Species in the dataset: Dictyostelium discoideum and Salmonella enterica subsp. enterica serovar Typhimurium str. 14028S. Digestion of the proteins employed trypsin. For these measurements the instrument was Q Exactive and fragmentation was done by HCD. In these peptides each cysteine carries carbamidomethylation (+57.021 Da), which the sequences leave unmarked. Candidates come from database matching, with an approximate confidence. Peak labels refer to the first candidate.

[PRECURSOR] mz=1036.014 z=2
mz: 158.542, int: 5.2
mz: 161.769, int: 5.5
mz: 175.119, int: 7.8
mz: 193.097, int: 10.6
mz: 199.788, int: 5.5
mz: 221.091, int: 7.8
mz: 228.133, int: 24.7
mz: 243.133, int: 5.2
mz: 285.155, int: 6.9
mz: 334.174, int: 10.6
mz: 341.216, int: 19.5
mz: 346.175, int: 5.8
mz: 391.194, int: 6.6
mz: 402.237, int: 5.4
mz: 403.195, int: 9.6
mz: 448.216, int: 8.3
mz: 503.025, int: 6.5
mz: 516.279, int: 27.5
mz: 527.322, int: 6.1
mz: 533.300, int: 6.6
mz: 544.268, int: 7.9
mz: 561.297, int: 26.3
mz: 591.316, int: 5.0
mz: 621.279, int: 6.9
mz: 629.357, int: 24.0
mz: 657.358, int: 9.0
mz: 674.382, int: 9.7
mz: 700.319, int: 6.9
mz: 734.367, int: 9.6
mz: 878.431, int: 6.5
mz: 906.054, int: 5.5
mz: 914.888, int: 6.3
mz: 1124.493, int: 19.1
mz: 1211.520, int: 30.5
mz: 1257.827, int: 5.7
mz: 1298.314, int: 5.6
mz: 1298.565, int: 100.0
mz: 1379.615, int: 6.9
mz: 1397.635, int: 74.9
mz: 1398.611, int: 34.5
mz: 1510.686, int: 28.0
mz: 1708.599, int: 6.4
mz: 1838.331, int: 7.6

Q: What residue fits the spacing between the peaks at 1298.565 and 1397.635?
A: Measured gap 99.070 versus residue mass 99.068: a match to valine (V).

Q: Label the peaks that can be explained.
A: 175.12 [y1+ +R] | 391.19 [y3+ +SE] | 621.28 [y5+ +TE] | 734.37 [y6+ +I] | 1124.49 [y10+] | 1211.52 [y11+ +S] | 1298.57 [y12+ +S] | 1397.64 [y13+ +V] | 1510.69 [y14+ +L] | 221.09 [b2+ +GY] | 334.17 [b3+ +L] | 448.22 [b4+ +N] | 561.30 [b5+ +L] | 674.38 [b6+ +L] | 1379.62 [y13-H2O+] | 544.27 [b5-NH3+] | 657.36 [b6-NH3+] | 193.10 [a2+] | 228.13 [internal LN] | 341.22 [internal LNL]

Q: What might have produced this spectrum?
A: GYLNLLVSSSSTDITESER (confidence 0.99)

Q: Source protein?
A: Kinesin-related protein 1 (kif1, Q9NGQ2, Dictyostelium discoideum), residues 852 to 870.

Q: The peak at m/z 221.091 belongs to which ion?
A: The identity of the m/z 221.091 peak is b2+: the first 2 residues (GY), charge 1+.

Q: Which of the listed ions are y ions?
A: y1, y3, y5, y6, y10, y11, y12, y13 and y14.